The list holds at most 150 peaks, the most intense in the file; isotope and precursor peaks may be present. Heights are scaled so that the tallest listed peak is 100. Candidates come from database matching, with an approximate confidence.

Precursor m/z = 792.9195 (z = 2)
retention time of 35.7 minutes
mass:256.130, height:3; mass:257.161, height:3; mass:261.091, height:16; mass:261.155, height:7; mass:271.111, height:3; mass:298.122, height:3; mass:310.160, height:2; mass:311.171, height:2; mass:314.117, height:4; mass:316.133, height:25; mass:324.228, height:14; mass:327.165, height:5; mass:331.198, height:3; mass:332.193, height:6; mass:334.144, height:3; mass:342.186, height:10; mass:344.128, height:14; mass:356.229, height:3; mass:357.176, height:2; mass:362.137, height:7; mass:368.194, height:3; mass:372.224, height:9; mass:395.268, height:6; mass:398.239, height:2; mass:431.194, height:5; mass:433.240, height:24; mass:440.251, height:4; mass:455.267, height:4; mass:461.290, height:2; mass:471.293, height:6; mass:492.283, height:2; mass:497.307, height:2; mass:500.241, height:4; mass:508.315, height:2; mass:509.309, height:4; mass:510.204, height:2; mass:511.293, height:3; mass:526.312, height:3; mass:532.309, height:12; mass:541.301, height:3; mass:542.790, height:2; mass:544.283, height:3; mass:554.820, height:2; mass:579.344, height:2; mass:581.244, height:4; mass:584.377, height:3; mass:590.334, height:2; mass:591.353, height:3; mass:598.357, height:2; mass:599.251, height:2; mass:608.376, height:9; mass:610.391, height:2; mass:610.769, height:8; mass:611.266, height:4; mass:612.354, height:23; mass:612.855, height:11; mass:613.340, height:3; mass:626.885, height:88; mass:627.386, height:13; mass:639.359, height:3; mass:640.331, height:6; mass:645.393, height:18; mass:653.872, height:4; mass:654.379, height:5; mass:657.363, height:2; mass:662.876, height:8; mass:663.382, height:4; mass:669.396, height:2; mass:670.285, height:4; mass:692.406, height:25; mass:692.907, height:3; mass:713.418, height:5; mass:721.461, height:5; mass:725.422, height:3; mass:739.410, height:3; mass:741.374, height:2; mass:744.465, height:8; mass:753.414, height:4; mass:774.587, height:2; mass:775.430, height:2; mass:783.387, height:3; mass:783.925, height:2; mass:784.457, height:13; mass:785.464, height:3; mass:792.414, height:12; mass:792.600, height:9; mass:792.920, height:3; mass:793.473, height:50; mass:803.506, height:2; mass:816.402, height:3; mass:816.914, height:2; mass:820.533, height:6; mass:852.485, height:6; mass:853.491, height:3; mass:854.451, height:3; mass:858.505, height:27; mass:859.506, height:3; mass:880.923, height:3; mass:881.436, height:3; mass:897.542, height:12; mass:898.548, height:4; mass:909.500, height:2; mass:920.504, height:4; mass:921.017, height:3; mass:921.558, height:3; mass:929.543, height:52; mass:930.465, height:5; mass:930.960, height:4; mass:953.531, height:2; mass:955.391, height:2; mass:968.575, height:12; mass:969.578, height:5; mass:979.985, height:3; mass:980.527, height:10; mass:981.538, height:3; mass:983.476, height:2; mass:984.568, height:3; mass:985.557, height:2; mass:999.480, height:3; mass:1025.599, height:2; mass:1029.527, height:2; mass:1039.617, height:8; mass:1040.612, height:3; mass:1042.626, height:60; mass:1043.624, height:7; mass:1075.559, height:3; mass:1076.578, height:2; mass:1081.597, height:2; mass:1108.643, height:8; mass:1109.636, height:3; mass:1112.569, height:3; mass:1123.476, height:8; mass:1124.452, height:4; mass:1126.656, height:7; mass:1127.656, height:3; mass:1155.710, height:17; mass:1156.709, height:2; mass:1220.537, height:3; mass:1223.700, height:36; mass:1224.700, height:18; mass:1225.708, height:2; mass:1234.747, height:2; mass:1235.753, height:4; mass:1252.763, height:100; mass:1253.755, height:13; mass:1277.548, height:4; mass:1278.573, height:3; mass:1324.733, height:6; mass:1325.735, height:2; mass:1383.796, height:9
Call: EMTPSAALAEIVGAKP
Match confidence: 99%
Other possibilities: n/a
Calculated monoisotopic mass: 1583.8229 Da
Matched intensity: 24%
Backbone bonds with an ion: 11 of 15
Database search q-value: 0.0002
Cleavage: one end was not made by the enzyme
Stretches of unproven order: E1-M2, G13-P16
Explained peaks: 372.22: y4 | 471.29: y5 | 584.38: y6 | 713.42: y7 | 784.46: y8 | 897.54: y9 | 968.58: y10 | 1039.62: y11 | 1126.66: y12 | 1223.70: y13 | 612.35: y13^2+ | 662.88: y14^2+ | 261.09: b2 | 362.14: b3 | 1108.64: y12-18 | 554.82: y12-18^2+ | 653.87: y14-18^2+ | 344.13: b3-18 | 599.25: b6-18 | 670.29: b7-18 | 334.14: a3 | 792.92: prec^2+ | 256.13: PSA internal | 257.16: GAK internal | 327.17: PSAA internal | 356.23: VGAK internal | 357.18: TPSA internal | 440.25: PSAAL internal | 612.86: y13^2+ isotope | 654.38: y14-18^2+ isotope | 663.38: y14^2+ isotope | 785.46: y8 isotope | 898.55: y9 isotope | 969.58: y10 isotope | 1040.61: y11 isotope | 1127.66: y12 isotope | 1224.70: y13 isotope | 1225.71: y13 2nd isotope

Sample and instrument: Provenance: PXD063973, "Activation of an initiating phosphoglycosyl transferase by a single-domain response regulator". Source species: Myxococcus xanthus DK 1622. The study asks how the phosphorylated single-domain response regulator EpsW activates exopolysaccharide biosynthesis in Myxococcus xanthus. It compares whole-cell proteomes of an epsW deletion mutant and wild type, and uses MiniTurbo proximity labelling (mTurbo-EpsW versus an sfGFP-mTurbo control) in wild type, difE and difD difG mutant backgrounds to find EpsW interaction partners. Sample conditions: strain: DK1622 background; material: cells. The digesting enzyme was trypsin. Mass spectrometer Orbitrap Exploris 480, fragmentation HCD.